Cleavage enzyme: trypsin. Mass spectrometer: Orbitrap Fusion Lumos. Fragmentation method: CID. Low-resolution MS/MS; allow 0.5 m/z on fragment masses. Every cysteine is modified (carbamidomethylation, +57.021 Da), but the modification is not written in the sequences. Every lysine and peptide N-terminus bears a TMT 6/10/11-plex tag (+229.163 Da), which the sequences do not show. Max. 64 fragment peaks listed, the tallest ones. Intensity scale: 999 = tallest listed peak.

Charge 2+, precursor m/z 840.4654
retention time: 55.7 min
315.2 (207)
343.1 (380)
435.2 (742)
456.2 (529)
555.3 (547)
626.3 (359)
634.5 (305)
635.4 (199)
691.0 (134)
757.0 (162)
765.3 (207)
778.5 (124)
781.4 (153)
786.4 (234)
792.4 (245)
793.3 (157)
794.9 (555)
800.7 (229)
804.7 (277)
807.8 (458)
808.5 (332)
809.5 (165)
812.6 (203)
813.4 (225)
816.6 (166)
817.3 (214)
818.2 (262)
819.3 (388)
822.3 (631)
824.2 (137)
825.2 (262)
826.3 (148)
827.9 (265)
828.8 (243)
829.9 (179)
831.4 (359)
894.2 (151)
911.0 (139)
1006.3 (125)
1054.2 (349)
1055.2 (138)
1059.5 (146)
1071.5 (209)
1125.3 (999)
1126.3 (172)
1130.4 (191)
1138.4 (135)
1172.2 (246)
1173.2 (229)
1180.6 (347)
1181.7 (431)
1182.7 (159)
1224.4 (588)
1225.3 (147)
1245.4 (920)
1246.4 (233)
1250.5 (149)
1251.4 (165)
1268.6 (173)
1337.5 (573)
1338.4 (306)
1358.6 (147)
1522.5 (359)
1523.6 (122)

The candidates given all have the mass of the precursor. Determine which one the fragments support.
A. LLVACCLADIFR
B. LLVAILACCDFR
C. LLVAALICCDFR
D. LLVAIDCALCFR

A - LLVACCLADIFR. The counts of b and y ions that match are 15 for A, 11 for B, 11 for C and 10 for D.

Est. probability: 99%
Fragment matches: 315.2 a1 | 343.1 b1 | 435.2 y3 | 456.2 b2 | 555.3 b3 | 626.3 b4 | 786.4 b5 | 831.4 precursor-H2O(2+) | 894.2 y7 | 1054.2 y8 | 1055.2 y8 M+1 | 1059.5 b7 | 1125.3 y9 | 1126.3 y9 M+1 | 1130.4 b8 | 1224.4 y10 | 1225.3 y10 M+1 | 1245.4 b9 | 1246.4 b9 M+1 | 1337.5 y11 | 1338.4 y11 M+1 | 1358.6 b10